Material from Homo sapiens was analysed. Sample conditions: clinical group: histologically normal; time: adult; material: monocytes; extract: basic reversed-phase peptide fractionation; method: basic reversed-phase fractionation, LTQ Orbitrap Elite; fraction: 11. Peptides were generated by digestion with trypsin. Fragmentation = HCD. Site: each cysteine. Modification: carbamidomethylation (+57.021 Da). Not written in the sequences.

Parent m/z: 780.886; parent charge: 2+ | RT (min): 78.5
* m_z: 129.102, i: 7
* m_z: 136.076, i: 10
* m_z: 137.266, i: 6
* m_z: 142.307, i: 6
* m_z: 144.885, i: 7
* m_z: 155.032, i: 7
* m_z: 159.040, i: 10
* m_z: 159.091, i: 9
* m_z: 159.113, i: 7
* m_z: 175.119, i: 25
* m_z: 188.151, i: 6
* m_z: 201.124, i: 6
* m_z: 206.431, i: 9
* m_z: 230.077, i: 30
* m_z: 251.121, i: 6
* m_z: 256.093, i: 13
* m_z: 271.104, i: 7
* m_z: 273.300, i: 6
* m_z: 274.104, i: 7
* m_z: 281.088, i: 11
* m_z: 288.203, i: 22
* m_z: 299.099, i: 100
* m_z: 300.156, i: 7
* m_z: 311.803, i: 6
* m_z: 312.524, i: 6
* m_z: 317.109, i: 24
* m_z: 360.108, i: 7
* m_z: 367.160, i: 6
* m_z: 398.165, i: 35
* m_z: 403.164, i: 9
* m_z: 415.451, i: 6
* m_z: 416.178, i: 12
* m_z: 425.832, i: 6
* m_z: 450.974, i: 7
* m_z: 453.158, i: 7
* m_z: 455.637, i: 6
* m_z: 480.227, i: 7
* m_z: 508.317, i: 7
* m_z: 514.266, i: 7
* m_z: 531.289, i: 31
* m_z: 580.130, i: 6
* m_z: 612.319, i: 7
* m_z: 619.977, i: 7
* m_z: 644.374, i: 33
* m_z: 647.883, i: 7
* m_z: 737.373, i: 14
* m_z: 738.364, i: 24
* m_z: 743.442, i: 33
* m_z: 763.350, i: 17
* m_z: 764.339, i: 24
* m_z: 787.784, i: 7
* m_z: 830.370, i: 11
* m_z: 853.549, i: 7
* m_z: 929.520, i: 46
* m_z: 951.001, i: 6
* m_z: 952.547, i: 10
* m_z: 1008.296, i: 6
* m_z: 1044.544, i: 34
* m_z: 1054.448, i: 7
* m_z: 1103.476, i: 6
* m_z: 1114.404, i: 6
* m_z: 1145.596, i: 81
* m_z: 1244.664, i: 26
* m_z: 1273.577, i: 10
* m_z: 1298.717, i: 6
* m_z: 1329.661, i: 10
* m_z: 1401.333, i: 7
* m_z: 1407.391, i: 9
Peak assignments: 175.119 = y1 +R, 288.203 = y2 +L, 531.289 = y4 +NE, 644.374 = y5 +I, 743.442 = y6 +V, 929.520 = y7 +W, 1044.544 = y8 +D, 1145.596 = y9 +T, 1244.664 = y10 +V, 159.040 = b1 +[Carbamyl]-D, 230.077 = b2 +A, 317.109 = b3 +S, 416.178 = b4 +V, 1273.577 = b11, 514.266 = y4-NH3, 299.099 = b3-H2O, 398.165 = b4-H2O, 201.124 = internal-VT, 403.164 = internal-TDW, 159.091 = imm(W)
Candidate: [Carbamyl]-DASVTDWVINELR (near certain, 99%)
Modifications: carbamylation on the N-terminus; Monoisotopic mass: 1559.7580 Da; Intensity explained: 60%; Cleavages seen: 11 of 12; Species: Homo sapiens; Neutral mass: 1559.757 Da